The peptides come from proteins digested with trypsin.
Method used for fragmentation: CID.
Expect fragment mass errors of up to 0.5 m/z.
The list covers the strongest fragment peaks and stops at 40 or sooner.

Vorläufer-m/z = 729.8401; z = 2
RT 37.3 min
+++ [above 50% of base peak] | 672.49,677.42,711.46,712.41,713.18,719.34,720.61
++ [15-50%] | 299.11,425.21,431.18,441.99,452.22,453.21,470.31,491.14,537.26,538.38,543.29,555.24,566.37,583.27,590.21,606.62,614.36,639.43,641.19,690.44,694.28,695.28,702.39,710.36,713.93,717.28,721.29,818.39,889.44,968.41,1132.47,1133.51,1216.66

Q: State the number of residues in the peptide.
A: The peptide is 13 residues long.

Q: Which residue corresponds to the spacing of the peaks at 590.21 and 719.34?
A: The gap is 129.13, which matches glutamate (E), residue mass 129.04.

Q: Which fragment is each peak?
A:
| m/z | ion |
|---|---|
| 491.14 | y5+ |
| 590.21 | y6+ |
| 719.34 | y7+ |
| 818.39 | y8+ |
| 889.44 | y9+ |
| 1132.47 | y11+ |
| 441.99 | b3+ |
| 641.19 | b5+ |
| 968.41 | b8+ |
| 702.39 | y7-NH3+ |
| 639.43 | y12-H2O++ |
| 299.11 | a2+ |
| 720.61 | p-H2O++ |
| 1133.51 | y11+ isotope |

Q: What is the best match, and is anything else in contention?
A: YYDQAVEVDSAAK
Confidence in the match: 0.99
Other possibilities: none in contention

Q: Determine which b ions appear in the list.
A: b3, b5 and b8.

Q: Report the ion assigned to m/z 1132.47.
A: The ion y11+ gives the peak at m/z 1132.47; it corresponds to the last 11 residues (DQAVEVDSAAK), charge 1+.

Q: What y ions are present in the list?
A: y5, y6, y7, y8, y9 and y11.